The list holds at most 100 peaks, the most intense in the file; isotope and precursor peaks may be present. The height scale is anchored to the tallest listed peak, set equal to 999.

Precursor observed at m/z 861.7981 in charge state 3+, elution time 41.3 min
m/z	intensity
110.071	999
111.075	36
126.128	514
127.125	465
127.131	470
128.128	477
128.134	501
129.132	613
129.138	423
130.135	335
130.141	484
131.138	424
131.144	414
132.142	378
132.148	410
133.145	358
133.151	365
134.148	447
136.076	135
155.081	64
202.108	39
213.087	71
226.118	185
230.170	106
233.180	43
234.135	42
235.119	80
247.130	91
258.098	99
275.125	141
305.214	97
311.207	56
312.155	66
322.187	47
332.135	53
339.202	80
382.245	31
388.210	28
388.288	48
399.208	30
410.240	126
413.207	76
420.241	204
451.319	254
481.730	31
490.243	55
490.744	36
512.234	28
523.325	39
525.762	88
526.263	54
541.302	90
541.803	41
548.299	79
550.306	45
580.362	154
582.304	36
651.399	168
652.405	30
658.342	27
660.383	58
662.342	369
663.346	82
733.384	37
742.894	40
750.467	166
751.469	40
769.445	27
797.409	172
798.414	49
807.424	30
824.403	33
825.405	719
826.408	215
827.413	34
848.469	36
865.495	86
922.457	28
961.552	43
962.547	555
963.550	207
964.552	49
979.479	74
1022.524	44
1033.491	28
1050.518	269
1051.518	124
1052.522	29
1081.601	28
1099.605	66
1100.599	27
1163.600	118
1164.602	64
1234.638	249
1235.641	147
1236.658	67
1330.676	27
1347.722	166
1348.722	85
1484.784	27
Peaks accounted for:
m/z 451.319: y1 +K[TMTpro]
m/z 580.362: y2 +E
m/z 651.399: y3 +A
m/z 750.467: y4 +V
m/z 865.495: y5 +N[Deamidated]
m/z 962.547: y6 +P
m/z 1099.605: y7 +H
m/z 550.306: y7^2+
m/z 420.241: b1 +[TMTpro]-D
m/z 548.299: b2 +Q
m/z 662.342: b3 +N
m/z 825.405: b4 +Y
m/z 922.457: b5 +P
m/z 979.479: b6 +G
m/z 1050.518: b7 +A
m/z 1163.600: b8 +I
m/z 1234.638: b9 +A
m/z 1347.722: b10 +I
m/z 1484.784: b11 +H
m/z 742.894: b11^2+
m/z 848.469: y5-17
m/z 1081.601: y7-18
m/z 541.302: y7-18^2+
m/z 1033.491: b7-17
m/z 797.409: a4
m/z 1022.524: a7
m/z 155.081: int(PG)
m/z 213.087: int(PN[Deamidated])
m/z 226.118: int(PGA)
m/z 235.119: int(HP)
m/z 247.130: int(HH-28)
m/z 275.125: int(HH)
m/z 312.155: int(PN[Deamidated]V)
m/z 322.187: int(AIH)
m/z 339.202: int(PGAI)
m/z 388.210: int(IHH)
m/z 410.240: int(PGAIA)
m/z 512.234: int(PN[Deamidated]VAE)
m/z 523.325: int(PGAIAI)
m/z 110.071: H immonium
m/z 136.076: Y immonium
m/z 305.214: intact tag
m/z 126.128: tag reporter
m/z 127.125: tag reporter
m/z 127.131: tag reporter
m/z 128.128: tag reporter
m/z 128.134: tag reporter
m/z 129.132: tag reporter
m/z 129.138: tag reporter
m/z 130.135: tag reporter
m/z 130.141: tag reporter
m/z 131.138: tag reporter
m/z 131.144: tag reporter
m/z 132.142: tag reporter
m/z 132.148: tag reporter
m/z 133.145: tag reporter
m/z 133.151: tag reporter
m/z 134.148: tag reporter
m/z 111.075: H immonium iso1
m/z 541.803: y7-18^2+ iso1
m/z 652.405: y3 iso1
m/z 663.346: b3 iso1
m/z 751.469: y4 iso1
m/z 798.414: a4 iso1
m/z 826.408: b4 iso1
m/z 827.413: b4 iso2
m/z 963.550: y6 iso1
m/z 964.552: y6 iso2
m/z 1051.518: b7 iso1
m/z 1052.522: b7 iso2
m/z 1164.602: b8 iso1
m/z 1235.641: b9 iso1
m/z 1348.722: b10 iso1
Best match: [TMTpro]-DQNYPGAIAIHHPN[Deamidated]VAEK[TMTpro]
Confidence: firm, 99%
Modifications: a TMTpro tag on the N-terminus, deamidation on N14 and a TMTpro tag on K18
Mass error: -0.5 ppm
Explained intensity: 92%
Protein match: Protease 1 (P15636)
Organism: Achromobacter lyticus
Observed mass: 2582.372 Da
Order not fixed by the main ion series: none

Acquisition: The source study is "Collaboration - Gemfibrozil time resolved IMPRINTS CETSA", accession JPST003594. Source species: Homo sapiens. Sample details: strain: PC3; fraction: 7. Peptides were generated by digestion with trypsin. Acquisition details: instrument Q Exactive, fragmentation HCD.